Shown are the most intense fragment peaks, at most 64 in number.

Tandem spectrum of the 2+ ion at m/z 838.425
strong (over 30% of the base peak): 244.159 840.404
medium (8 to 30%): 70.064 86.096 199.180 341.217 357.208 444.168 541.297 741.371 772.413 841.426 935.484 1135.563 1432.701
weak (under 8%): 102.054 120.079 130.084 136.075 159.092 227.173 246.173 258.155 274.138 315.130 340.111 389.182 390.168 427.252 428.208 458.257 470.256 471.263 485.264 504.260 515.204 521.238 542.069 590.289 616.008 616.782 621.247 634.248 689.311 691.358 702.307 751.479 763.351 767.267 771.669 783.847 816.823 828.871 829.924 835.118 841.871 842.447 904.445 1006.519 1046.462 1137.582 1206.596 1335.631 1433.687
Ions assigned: {"y7": 772.413, "y8": 935.484, "y9": 1006.519, "y10": 1135.563, "y11": 1206.596, "y12": 1335.631, "b2": 227.173, "b3": 341.217, "b4": 470.256, "b5": 541.297, "b7": 741.371, "b8": 904.445, "b13": 1432.701, "y1-NH3": 130.084, "a2": 199.180, "prec-NH3^2+": 829.924, "int. NEA": 315.130, "int. NEAE": 444.168, "Imm-P": 70.064, "Imm-L/I": 86.096, "Imm-E": 102.054, "Imm-Y": 136.075}
What it could be:
- LINEAEAYSNDVIPK (99%)
Molecular formula: C74H118N18O26
Calculated monoisotopic mass: 1674.8465 Da
Protein match: Protein HflK (hflK, G4T2J8)
Organism: Methylotuvimicrobium alcaliphilum

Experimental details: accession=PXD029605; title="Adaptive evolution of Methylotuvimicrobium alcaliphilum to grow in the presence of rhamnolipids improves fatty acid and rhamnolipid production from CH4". In terms of species, the sample is from Methylotuvimicrobium alcaliphilum 20Z. Batch cultures in 10 ml Pi medium (3% NaCl) under methane:air at 30°C; cells harvested at 24 and 48 h, stored at −80°C; whole-proteome digestion and LC-MS/MS per published protocol; label-free NSAF quantification. The sample: material: cells; medium: Pi medium with methane. Proteins were subjected to digestion with trypsin. The instrument used was 6550 iFunnel Q-TOF LC/MS.